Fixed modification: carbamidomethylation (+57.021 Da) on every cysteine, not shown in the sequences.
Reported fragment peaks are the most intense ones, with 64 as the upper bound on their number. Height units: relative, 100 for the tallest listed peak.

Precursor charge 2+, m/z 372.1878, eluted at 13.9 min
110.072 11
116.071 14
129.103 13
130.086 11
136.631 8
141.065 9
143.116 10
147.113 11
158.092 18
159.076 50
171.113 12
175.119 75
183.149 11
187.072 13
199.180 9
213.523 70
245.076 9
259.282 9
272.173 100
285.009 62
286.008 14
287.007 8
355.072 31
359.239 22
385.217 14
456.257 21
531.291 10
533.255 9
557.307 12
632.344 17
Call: DAGIDPR - 75%
Observed mass: 742.361 Da
Fragment matches:
* 175.119 = y1
* 272.173 = y2
* 557.307 = y5
* 187.072 = b2
* 158.092 = y1-17
* 159.076 = a2

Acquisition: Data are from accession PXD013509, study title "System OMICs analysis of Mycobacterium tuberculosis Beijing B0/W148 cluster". Species: Mycobacterium tuberculosis. Sample conditions: material: cells; medium: Middlebrook 7H9 with OADC; extract: whole-cell lysate, in-gel trypsin digest. Protease: trypsin. Acquired on Q Exactive.